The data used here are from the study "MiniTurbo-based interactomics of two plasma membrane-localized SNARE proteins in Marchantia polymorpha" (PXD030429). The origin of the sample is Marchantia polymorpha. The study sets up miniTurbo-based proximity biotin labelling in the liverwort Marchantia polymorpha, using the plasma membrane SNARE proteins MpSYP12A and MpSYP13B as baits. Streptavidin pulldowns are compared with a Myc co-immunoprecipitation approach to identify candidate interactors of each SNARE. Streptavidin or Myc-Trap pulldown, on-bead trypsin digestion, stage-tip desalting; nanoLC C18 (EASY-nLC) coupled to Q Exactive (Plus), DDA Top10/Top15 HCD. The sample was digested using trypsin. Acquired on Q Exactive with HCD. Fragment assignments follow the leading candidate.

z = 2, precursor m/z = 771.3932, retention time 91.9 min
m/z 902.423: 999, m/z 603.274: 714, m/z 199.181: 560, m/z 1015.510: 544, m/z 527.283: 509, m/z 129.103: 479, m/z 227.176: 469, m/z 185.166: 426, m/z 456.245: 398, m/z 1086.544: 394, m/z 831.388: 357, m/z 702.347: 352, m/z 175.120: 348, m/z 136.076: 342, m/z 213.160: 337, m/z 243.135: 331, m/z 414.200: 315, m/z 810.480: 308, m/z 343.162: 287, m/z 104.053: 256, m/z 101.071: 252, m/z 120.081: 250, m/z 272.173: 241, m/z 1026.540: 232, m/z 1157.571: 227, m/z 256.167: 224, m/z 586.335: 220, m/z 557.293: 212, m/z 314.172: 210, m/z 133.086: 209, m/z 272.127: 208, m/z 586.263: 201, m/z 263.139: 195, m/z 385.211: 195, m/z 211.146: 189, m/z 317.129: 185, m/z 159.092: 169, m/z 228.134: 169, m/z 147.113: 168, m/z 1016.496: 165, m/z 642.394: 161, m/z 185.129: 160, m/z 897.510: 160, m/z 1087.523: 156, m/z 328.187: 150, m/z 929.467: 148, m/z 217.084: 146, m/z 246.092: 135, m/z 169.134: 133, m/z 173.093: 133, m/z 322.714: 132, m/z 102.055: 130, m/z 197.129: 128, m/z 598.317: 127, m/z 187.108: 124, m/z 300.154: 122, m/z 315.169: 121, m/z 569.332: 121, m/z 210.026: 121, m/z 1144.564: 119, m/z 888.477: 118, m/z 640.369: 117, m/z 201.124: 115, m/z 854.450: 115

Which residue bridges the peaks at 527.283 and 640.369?
For a gap of 113.086, the match is leucine or isoleucine (L/I), with residue mass 113.084.

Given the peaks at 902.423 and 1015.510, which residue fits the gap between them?
The observed gap, 113.087, agrees with the residue mass of leucine or isoleucine (L/I), 113.084.

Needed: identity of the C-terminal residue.
R, that is, arginine.

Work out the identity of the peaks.
y1 +R at 175.120, y5 at 603.274, y6 +V at 702.347, y7 +E at 831.388, y8 +A at 902.423, y9 +I at 1015.510, y10 +A at 1086.544, b3 +AAI at 256.167, b4 +E at 385.211, b5 +A at 456.245, b6 +A at 527.283, b7 +I at 640.369, internal EAA at 272.127, internal AIE at 314.172, imm(E) at 102.055

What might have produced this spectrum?
AAIEAAIAEVPESDR, 99%

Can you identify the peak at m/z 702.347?
mz=702.347; ion=y6; description=the last 6 residues (VPESDR), charge 1+

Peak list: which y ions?
y1, y5, y6, y7, y8, y9 and y10.